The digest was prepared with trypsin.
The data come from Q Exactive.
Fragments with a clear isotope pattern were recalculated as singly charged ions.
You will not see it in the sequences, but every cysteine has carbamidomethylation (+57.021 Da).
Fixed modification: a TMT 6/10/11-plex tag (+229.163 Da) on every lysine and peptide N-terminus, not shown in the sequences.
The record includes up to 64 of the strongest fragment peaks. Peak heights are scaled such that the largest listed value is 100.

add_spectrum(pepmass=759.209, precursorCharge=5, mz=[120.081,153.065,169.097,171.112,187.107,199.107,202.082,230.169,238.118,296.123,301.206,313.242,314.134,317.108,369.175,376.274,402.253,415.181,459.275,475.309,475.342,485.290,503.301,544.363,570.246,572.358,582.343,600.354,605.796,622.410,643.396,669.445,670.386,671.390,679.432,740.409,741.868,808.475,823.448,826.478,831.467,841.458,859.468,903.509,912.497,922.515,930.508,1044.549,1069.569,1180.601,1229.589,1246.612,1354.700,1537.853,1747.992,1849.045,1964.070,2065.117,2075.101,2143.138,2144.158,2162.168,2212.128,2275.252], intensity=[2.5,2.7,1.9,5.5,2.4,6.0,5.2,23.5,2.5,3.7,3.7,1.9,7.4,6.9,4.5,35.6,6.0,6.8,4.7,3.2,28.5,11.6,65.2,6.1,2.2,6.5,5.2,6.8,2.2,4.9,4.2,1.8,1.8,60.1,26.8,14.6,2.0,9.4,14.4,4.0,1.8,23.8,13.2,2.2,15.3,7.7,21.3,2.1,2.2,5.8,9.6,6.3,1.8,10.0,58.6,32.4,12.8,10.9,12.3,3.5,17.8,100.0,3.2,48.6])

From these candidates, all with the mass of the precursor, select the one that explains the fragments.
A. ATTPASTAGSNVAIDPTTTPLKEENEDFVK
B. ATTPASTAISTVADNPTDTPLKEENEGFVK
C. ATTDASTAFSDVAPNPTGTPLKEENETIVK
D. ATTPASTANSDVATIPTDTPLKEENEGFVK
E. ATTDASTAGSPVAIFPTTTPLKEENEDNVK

Candidate D. Per candidate, the matched b and y ions number 11 for A, 20 for B, 5 for C, 23 for D and 5 for E.

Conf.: almost certain, 99%
Peak annotations:
2162.17 → y15
503.30 → b3
671.39 → b5
1747.99 → y11
2275.25 → y16
376.27 → y1
1849.05 → y12
475.34 → y2
679.43 → y4
841.46 → b7-18
230.17 → tag ion
930.51 → b8
2144.16 → y15-18
912.50 → b8-18
740.41 → b6-18
859.47 → b7
1964.07 → y13
485.29 → b3-18
2065.12 → y14
1537.85 → y9
1229.59 → b11-17
808.48 → y5
922.52 → y6
314.13 → internal PTD
317.11 → internal NSD
600.35 → b4
415.18 → internal PTDT
572.36 → a4
1246.61 → b11
402.25 → b2
199.11 → internal TP
1180.60 → y8
171.11 → internal VA
202.08 → internal NS
582.34 → b4-18
622.41 → y3
643.40 → a5
301.21 → b1
296.12 → internal PTD-18
475.31 → a3
120.08 → imm F
1044.55 → b9
169.10 → internal PA
669.45 → internal TPLK